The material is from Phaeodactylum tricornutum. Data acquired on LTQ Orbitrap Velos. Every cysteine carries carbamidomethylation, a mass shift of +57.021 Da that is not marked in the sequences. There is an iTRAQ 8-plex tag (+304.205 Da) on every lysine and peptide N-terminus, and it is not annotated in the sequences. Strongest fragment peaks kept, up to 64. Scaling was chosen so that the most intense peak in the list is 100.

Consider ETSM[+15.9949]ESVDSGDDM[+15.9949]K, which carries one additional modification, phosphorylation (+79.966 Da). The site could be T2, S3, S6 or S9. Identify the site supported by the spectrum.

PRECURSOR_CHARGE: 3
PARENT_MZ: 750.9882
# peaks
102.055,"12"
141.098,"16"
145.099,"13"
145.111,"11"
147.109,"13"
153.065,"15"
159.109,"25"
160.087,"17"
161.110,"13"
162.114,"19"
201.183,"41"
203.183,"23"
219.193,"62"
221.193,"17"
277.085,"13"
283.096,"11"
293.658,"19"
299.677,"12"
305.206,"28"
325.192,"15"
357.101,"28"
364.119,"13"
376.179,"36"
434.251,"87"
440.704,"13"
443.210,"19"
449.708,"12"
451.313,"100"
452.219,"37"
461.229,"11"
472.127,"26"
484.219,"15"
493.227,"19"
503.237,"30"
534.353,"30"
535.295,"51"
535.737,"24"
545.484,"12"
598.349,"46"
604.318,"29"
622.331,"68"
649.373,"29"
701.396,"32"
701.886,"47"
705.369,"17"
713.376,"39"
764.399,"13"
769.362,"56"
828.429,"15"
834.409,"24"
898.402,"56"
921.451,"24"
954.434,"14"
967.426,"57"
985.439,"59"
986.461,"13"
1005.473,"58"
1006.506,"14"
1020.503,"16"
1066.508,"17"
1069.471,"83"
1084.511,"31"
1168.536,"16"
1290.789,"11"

Placement on S9 fits b6 at 985.439 and b7 at 1084.511; placement on S6 does not. The ion evidence from b3 at 622.331, b5 at 898.402 and b6 at 985.439 matches a modified S9 and not a modification on S3. When tested against b3 at 622.331, b5 at 898.402 and b6 at 985.439, the placement at S9 holds and the placement at T2 does not. Answer: S9 (ETSM[+15.9949]ESVDS[+79.9663]GDDM[+15.9949]K).

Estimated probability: 0.99
Fragment ions:
* 102.06 = E immonium
* 277.09 = int(M[+15.9949]E)
* 299.68 = y2^2+
* 305.21 = whole tag
* 364.12 = int(SM[+15.9949]E)
* 434.25 = b1
* 443.21 = y5^2+
* 451.31 = y1
* 534.35 = y2-64
* 535.30 = b2
* 598.35 = y2
* 604.32 = b3-18
* 622.33 = b3
* 649.37 = y3-64
* 705.37 = b4-64
* 713.38 = y3
* 764.40 = y4-64
* 769.36 = b4
* 834.41 = b5-64
* 898.40 = b5
* 954.43 = y6-98
* 967.43 = b6-18
* 985.44 = b6
* 1020.50 = b7-64
* 1066.51 = b7-18
* 1069.47 = y7-98
* 1084.51 = b7
* 1168.54 = y8-98